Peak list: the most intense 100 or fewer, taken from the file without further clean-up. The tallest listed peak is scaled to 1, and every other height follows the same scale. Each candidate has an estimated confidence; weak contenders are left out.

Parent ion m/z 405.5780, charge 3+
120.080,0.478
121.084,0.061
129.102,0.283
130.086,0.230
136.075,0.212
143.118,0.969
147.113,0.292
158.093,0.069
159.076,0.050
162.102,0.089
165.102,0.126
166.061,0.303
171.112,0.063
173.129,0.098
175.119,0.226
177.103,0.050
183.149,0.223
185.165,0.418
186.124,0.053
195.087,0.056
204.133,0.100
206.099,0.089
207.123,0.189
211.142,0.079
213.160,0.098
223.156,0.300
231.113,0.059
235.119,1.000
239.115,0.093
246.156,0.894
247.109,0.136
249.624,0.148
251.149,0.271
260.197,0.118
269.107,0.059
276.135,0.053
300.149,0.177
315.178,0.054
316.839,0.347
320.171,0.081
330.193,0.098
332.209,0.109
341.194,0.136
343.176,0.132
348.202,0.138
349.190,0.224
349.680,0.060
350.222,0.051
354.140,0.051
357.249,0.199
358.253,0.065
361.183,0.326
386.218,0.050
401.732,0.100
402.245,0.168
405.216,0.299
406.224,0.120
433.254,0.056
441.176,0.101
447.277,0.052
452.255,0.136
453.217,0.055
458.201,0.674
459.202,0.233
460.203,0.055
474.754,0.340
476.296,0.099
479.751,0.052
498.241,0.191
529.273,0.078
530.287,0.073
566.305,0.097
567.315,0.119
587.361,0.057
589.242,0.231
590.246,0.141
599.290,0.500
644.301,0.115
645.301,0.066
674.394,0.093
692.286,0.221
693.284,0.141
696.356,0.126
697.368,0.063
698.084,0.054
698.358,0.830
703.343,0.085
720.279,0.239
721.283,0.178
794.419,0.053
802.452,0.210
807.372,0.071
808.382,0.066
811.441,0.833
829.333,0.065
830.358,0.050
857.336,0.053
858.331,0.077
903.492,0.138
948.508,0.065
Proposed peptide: VIVTGASK[Carbamidomethyl]GIGR
Assignment confidence: low
Ions assigned: 185.165 a2, 175.119 y1, 802.452 y8, 402.245 y4, 903.492 y9, 452.255 y9^2, 401.732 y8^2, 213.160 b2, 674.394 y6, 158.093 y1-NH3, 587.361 y5

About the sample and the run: Source species: Mus musculus. The sample: material: liver; extract: carbamyl-lysine peptide immunoenrichment. The enzyme used for digestion was trypsin. Instrument: Orbitrap Fusion Lumos (fragmentation by HCD).